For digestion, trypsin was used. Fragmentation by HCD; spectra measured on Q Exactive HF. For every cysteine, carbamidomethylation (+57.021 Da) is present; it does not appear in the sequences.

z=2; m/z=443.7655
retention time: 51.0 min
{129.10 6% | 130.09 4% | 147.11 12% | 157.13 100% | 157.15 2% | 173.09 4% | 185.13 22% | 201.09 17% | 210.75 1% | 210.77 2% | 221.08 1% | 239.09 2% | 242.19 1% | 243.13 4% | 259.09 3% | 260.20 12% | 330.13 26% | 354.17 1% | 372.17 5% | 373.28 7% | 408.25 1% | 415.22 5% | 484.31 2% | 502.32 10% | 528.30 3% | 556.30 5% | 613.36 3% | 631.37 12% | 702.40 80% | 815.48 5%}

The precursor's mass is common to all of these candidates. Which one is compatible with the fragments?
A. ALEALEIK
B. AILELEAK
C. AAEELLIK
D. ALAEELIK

The answer is ALAEELIK, option D. Matches among the b and y ions: 7 for A, 5 for B, 5 for C and 9 for D.

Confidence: confident, 99%
Interpreted peaks: y1 at 147.11 | y2 at 260.20 | y3 at 373.28 | y4 at 502.32 | y5 at 631.37 | y6 at 702.40 | y7 at 815.48 | y7++ at 408.25 | b2 at 185.13 | y1-H2O at 129.10 | y1-NH3 at 130.09 | y2-H2O at 242.19 | y4-H2O at 484.31 | y5-H2O at 613.36 | a2 at 157.13 | int(AE-CO) at 173.09 | int(AE) at 201.09 | int(EL) at 243.13 | int(EE) at 259.09 | int(AEE) at 330.13 | int(EEL-H2O) at 354.17 | int(EEL) at 372.17